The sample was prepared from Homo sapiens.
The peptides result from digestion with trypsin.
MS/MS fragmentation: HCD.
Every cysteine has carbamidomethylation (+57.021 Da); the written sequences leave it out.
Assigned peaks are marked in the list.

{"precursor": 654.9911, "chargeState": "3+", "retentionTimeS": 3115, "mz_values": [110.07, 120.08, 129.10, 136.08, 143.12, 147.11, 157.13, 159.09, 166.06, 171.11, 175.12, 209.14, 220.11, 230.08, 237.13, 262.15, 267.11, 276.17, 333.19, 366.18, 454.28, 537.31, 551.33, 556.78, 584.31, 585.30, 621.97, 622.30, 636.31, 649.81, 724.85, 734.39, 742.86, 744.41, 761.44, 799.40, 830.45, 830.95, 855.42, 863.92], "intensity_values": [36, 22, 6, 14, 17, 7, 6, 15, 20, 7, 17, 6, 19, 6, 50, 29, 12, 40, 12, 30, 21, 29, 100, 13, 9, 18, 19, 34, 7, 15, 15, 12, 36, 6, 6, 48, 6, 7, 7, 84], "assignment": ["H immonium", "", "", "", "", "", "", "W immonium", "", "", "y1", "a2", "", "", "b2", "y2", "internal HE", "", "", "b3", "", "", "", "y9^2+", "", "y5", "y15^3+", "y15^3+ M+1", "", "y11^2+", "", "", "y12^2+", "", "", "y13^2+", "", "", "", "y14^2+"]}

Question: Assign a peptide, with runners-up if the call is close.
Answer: VHELWGEWGQRPPESR
Chance of being right: 0.99